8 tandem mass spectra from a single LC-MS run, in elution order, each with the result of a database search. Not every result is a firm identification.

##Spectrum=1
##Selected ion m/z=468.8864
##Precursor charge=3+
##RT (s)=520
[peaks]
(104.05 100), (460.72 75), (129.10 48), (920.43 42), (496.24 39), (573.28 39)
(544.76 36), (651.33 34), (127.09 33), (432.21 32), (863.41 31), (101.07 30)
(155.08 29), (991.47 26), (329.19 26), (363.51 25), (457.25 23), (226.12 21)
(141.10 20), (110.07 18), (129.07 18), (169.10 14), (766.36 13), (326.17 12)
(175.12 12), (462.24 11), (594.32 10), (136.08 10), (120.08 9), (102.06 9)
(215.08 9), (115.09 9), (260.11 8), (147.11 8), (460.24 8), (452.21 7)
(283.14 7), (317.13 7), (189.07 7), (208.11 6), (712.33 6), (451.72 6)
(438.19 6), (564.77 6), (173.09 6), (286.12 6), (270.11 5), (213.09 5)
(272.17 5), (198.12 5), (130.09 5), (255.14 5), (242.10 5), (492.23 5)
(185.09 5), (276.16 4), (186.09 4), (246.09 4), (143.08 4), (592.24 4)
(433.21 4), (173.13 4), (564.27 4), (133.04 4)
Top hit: GAMGPAGPDGHQGPR
Confidence: near certain
Chemical formula: C57H89N21O19S
Share of listed intensity explained: 79%
Cleavages seen: 13 of 14
Species: Homo sapiens
Assignments:
101.07 → a2
104.05 → imm. M
110.07 → imm. H
127.09 → internal-GP-CO
129.07 → b2
141.10 → internal-PA-CO
155.08 → internal-GP
169.10 → internal-PA
175.12 → y1
185.09 → internal-PD-CO
186.09 → internal-QG
189.07 → internal-MG
213.09 → internal-PD
226.12 → internal-GPA
242.10 → b3-H2O
255.14 → y2-NH3
260.11 → b3
270.11 → internal-GPD
272.17 → y2
283.14 → internal-QGP
286.12 → internal-MGP
317.13 → b4
326.17 → y6(2+)
329.19 → y3
432.21 → y8(2+)
451.72 → y9-H2O(2+)
452.21 → y9-NH3(2+)
457.25 → y4
460.72 → y9(2+)
496.24 → y10(2+)
544.76 → y11(2+)
564.27 → y12-H2O(2+)
564.77 → y12-NH3(2+)
573.28 → y12(2+)
594.32 → y5
651.33 → y6
766.36 → y7
863.41 → y8
920.43 → y9
991.47 → y10

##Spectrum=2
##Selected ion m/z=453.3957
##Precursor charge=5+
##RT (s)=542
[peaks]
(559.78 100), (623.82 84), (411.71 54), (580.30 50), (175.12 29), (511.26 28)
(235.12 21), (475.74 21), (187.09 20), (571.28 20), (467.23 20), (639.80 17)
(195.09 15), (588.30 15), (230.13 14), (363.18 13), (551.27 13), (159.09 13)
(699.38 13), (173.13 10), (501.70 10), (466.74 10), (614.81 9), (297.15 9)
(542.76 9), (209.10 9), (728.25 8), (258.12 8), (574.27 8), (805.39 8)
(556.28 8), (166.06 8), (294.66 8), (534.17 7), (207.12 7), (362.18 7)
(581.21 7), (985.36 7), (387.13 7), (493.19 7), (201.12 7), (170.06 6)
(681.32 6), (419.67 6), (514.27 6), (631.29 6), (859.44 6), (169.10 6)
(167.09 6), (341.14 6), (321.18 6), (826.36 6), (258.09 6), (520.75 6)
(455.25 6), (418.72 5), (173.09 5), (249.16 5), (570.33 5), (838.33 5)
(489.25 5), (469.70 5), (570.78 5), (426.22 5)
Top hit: AWGHPC(+57.02)EM(+15.99)C(+57.02)PAQPHPC(+57.02)RR
Confidence: near certain
Chemical formula: C93H139N33O26S4
Share of listed intensity explained: 57%
Cleavages seen: 10 of 17
Species: Homo sapiens
Assignments:
159.09 → imm. W
167.09 → internal-GH-CO
169.10 → internal-PA
175.12 → y1
195.09 → internal-GH
207.12 → internal-HP-CO
230.13 → a2
235.12 → internal-HP
258.09 → internal-PC(+57.02)
258.12 → b2
294.66 → y4(2+)
297.15 → internal-PAQ
363.18 → y5(2+)
387.13 → internal-PC(+57.02)E
411.71 → y6(2+)
419.67 → b7(2+)
467.23 → y7-NH3(2+)
475.74 → y7(2+)
493.19 → b8(2+)
511.26 → y8(2+)
534.17 → internal-PC(+57.02)EM(+15.99)
551.27 → y9-NH3(2+)
559.78 → y9(2+)
571.28 → y4-NH3
588.30 → y4
631.29 → y10-NH3(2+)
639.80 → y10(2+)
805.39 → y6-NH3
838.33 → b7
985.36 → b8

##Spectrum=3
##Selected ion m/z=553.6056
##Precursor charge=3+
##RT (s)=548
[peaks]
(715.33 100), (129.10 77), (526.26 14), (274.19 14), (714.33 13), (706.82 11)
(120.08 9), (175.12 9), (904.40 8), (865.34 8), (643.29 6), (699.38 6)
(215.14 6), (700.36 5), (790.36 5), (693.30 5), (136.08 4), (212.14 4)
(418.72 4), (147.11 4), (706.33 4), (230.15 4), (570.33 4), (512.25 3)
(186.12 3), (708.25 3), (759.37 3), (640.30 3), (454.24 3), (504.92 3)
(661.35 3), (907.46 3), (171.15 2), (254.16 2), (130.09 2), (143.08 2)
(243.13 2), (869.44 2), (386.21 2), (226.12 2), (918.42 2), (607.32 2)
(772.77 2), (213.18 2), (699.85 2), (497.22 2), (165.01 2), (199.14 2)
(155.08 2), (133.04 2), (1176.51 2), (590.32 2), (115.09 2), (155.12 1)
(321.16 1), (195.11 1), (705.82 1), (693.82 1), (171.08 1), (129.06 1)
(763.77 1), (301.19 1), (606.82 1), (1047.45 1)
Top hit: unassigned

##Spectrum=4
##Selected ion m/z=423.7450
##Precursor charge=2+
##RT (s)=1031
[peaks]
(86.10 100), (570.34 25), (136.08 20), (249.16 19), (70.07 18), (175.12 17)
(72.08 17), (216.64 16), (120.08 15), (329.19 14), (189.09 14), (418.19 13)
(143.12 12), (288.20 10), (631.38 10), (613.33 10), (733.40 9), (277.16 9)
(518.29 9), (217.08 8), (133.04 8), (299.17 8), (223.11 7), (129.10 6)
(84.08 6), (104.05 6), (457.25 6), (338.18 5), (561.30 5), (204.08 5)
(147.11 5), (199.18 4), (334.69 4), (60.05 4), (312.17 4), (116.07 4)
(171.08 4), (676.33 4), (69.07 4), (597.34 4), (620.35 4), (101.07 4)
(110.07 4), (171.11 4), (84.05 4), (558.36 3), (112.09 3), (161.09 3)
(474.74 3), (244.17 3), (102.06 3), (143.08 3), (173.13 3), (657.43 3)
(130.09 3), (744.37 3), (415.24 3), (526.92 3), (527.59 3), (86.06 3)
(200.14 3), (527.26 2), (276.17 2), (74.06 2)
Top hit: IYLQPGR
Confidence: near certain
Chemical formula: C39H63N11O10
Share of listed intensity explained: 49%
Cleavages seen: 5 of 6
Species: Homo sapiens
Assignments:
70.07 → imm. P
84.05 → imm. Q-NH3
86.10 → imm. L/I
101.07 → imm. Q
112.09 → imm. R-NH3
136.08 → imm. Y
175.12 → y1
249.16 → a2
277.16 → b2
312.17 → y3-NH3
329.19 → y3
457.25 → y4
518.29 → b4
570.34 → y5
597.34 → b5-H2O
733.40 → y6

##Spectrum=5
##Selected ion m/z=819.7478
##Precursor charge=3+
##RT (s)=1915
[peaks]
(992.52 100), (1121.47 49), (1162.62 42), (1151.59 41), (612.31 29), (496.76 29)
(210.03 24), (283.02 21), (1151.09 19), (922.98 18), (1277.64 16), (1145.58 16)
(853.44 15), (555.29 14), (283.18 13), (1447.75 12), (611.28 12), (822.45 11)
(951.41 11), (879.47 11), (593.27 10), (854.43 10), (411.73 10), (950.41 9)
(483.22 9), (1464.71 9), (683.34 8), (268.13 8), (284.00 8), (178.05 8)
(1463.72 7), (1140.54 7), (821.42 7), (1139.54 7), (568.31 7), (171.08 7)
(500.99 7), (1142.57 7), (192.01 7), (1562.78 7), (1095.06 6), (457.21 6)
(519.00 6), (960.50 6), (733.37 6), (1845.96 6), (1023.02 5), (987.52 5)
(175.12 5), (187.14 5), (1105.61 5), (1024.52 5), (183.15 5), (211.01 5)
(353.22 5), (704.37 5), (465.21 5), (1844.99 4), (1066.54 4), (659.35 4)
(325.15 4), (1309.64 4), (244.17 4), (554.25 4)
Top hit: unassigned

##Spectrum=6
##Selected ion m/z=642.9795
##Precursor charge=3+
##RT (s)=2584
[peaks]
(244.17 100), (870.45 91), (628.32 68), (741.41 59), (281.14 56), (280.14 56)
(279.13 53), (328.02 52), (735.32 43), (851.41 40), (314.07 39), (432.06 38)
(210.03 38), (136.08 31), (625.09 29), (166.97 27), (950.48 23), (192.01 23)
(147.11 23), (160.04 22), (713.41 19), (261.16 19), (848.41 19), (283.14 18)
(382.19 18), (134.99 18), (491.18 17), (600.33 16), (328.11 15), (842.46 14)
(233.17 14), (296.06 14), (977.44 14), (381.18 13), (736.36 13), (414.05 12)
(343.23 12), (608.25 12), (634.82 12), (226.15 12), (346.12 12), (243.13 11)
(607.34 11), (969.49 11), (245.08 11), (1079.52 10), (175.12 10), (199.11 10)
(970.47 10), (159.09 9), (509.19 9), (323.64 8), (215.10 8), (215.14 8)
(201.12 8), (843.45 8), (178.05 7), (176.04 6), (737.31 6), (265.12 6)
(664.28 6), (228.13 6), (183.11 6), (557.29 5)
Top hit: FAC(+57.02)YYPRVEYGFQVK
Confidence: very likely
Chemical formula: C92H127N21O23S
Share of listed intensity explained: 16%
Cleavages seen: 5 of 14
Assignments:
136.08 → imm. Y
147.11 → y1
261.16 → y4(2+)
741.41 → y6
870.45 → y7
969.49 → y8

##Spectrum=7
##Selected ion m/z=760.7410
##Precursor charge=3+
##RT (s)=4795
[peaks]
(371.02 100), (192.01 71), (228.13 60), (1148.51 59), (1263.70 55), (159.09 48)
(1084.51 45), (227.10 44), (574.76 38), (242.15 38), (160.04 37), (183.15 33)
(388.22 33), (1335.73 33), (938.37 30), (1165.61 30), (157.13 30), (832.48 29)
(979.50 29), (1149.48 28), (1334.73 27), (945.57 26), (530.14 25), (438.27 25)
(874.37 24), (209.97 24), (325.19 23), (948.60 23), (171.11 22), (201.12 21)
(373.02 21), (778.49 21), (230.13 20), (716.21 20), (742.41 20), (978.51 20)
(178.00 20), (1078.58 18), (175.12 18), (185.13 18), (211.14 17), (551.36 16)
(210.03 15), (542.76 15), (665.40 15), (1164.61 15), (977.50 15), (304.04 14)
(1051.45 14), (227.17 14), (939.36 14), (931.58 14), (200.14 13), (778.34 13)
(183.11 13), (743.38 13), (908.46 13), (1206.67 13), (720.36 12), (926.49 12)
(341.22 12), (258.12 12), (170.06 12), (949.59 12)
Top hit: LNLPINIIGLAPLC(+57.02)ENM(+15.99)PSGK
Confidence: near certain
Chemical formula: C100H170N26O30S2
Share of listed intensity explained: 32%
Cleavages seen: 12 of 20
Species: Homo sapiens
Assignments:
200.14 → a2
228.13 → b2
242.15 → internal-GLA
325.19 → internal-NLP
341.22 → b3
388.22 → y4
438.27 → b4
542.76 → y10-CH4SO(2+)
551.36 → b5
574.76 → y10(2+)
665.40 → b6
778.34 → y7
778.49 → b7
874.37 → y8-CH4SO
938.37 → y8
948.60 → b9
1051.45 → y9
1084.51 → y10-CH4SO
1148.51 → y10

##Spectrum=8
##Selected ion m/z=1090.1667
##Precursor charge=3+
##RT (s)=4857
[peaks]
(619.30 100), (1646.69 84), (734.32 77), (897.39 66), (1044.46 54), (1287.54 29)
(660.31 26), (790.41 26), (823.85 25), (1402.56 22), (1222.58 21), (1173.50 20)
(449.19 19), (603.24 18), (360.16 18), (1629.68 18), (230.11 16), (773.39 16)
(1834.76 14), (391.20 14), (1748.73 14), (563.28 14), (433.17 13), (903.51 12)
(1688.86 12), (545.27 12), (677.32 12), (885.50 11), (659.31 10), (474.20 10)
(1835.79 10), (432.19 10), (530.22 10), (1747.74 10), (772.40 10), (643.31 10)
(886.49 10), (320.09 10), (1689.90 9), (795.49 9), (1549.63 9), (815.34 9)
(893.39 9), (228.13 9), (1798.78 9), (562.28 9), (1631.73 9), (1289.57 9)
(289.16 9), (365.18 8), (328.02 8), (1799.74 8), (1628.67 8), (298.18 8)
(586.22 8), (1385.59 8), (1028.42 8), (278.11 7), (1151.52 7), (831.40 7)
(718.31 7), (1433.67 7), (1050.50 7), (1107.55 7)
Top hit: no confident match
Part of the spectrum fits: TAGYGINILGM(+15.99)DPLSTPFDNEFYNGLC(+57.02)NR, charge 3, m/z 1089.17; its peaks: b3 230.11, y2 289.16, y3 449.19, y4 562.28, b6 563.28, y5 619.30, b7 677.32, b8 790.41, b11 1107.55, b12 1222.58

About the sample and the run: Sample origin: Homo sapiens. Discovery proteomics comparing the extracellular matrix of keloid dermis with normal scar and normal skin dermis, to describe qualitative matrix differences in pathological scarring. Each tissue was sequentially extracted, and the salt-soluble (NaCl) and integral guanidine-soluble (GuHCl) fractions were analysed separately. Recorded for this sample: material: dermis (de-epithelialized skin); extract: 0.5 M sodium chloride (loosely bound ECM fraction). Digest: trypsin. Which instrument? Q Exactive.